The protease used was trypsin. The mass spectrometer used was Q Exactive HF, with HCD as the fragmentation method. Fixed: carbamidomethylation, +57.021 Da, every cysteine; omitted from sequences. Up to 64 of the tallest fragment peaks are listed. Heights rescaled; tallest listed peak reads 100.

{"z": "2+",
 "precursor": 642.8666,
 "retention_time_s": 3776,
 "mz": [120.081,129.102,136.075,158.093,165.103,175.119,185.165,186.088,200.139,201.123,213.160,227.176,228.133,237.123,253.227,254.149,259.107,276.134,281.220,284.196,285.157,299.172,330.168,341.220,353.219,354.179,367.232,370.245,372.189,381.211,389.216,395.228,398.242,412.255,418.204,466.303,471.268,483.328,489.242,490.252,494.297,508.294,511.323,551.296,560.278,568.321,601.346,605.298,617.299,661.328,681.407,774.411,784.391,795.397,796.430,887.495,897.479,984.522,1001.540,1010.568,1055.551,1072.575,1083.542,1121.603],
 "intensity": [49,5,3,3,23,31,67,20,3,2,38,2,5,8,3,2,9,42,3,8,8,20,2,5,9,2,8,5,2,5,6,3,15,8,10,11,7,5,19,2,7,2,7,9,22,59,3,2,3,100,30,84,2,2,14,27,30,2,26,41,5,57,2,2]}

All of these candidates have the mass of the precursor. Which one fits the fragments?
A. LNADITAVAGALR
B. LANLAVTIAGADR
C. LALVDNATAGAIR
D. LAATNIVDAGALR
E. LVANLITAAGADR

E

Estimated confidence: 0.99
What each peak is:
661.328  y7
774.411  y8
185.165  a2
1072.575  y11
213.160  b2
175.119  y1
887.495  y9
1001.540  y10
560.278  y6
186.088  internal-AN
299.172  internal-ANL
489.242  y5
398.242  b4
418.204  y4
285.157  internal-VAN
284.196  b3
412.255  internal-ANLI
494.297  b5-NH3
511.323  b5
483.328  a5
1055.551  y11-NH3
341.220  internal-NLI
228.133  internal-NL
381.211  b4-NH3
370.245  a4
158.093  y1-NH3
200.139  internal-NL-CO
227.176  internal-LI